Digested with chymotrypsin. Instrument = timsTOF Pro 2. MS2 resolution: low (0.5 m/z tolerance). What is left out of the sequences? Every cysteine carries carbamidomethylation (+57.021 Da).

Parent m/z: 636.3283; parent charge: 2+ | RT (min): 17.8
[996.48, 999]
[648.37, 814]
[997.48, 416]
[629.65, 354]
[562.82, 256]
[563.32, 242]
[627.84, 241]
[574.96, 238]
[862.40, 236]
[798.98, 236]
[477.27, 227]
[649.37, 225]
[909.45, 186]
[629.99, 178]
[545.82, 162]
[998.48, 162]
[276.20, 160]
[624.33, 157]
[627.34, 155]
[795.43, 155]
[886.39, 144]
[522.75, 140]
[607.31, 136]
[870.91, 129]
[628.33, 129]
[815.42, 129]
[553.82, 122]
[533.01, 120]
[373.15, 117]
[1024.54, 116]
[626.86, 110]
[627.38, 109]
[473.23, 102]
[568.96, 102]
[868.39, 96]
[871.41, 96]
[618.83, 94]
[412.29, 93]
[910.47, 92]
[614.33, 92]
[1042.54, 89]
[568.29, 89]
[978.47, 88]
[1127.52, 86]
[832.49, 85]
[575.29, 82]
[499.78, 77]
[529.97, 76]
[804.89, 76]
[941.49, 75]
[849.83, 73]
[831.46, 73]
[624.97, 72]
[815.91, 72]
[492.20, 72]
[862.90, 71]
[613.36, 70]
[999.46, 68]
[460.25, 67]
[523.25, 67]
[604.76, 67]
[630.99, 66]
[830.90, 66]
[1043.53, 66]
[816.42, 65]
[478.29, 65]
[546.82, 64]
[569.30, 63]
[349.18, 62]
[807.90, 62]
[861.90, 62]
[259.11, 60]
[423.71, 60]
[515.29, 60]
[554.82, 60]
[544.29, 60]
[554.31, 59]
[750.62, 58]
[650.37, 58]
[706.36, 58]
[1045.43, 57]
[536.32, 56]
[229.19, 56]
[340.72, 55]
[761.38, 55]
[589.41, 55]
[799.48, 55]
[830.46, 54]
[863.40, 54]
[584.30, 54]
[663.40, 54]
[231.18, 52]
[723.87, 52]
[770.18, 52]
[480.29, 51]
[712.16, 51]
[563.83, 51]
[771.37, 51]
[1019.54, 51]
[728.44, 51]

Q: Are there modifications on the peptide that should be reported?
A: No modification to report.

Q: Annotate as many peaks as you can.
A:
259.11  b2-NH3
276.20  b2
460.25  b4-NH3
477.27  b4
478.29  b4 13C
480.29  y4
545.82  b10++
562.82  y10++
607.31  b5-NH3
624.33  b5
627.34  prec-H2O++
648.37  y6
649.37  y6 13C
795.43  y7
909.45  y8
910.47  y8 13C
978.47  y9-H2O
996.48  y9
997.48  y9 13C
1019.54  b9

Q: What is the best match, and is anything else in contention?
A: FKSNFPARAAY (confidence 99%)